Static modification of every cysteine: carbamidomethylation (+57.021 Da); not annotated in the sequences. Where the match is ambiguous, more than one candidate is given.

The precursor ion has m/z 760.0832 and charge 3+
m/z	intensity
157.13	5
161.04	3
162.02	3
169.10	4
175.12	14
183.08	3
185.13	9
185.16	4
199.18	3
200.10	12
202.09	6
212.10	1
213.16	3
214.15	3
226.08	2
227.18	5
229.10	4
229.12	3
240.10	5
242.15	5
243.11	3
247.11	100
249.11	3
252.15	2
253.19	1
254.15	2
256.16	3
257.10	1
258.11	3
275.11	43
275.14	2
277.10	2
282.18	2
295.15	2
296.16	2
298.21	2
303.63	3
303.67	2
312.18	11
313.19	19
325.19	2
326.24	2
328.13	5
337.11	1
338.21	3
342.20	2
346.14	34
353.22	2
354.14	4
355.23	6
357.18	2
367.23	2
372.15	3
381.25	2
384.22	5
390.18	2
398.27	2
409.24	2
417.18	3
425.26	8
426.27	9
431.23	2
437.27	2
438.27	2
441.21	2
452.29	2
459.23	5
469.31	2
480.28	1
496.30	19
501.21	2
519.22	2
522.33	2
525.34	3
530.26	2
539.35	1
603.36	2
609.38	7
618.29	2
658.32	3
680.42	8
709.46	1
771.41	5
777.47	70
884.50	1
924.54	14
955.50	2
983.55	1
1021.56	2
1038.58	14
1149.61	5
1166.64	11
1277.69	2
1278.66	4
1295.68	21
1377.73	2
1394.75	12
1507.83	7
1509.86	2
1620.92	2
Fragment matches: -
Candidate sequences: none found

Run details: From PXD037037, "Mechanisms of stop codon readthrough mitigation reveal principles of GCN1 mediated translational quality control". Species listed for the study: Caenorhabditis elegans and Homo sapiens. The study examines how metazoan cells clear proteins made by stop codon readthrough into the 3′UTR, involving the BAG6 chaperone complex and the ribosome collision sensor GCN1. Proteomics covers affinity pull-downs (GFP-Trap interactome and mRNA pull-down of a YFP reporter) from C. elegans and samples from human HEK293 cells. Proteins were subjected to digestion with trypsin. Fragmentation by HCD; spectra measured on Q Exactive HF.